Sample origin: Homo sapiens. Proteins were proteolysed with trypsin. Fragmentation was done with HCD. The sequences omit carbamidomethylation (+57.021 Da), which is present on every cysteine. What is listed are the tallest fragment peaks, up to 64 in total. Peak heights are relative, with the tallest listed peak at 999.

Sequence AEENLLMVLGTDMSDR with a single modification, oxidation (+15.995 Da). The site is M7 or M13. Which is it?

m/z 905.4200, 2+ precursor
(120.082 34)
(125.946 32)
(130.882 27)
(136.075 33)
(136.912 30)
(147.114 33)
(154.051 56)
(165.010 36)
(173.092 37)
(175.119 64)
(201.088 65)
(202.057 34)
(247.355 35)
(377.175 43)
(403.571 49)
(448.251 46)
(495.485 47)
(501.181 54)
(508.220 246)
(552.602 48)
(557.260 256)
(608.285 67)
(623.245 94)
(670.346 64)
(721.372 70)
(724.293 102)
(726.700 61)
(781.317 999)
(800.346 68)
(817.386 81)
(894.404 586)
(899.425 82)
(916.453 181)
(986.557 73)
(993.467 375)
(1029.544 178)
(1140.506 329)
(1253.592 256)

The evidence from y7 at 781.317, y8 at 894.404 and y9 at 993.467 fits M7 and not M13. So it is M7: AEENLLM[+15.9949]VLGTDMSDR.

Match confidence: confident, 99%
Ion assignments:
* 781.317 = y7
* 894.404 = y8
* 993.467 = y9
* 1140.506 = y10
* 557.260 = b5
* 1253.592 = y11
* 508.220 = y4
* 916.453 = b8
* 1029.544 = b9
* 724.293 = y6
* 623.245 = y5
* 899.425 = b8-17
* 817.386 = b7
* 800.346 = b7-17
* 201.088 = b2
* 670.346 = b6
* 175.119 = y1
* 377.175 = y3
* 173.092 = a2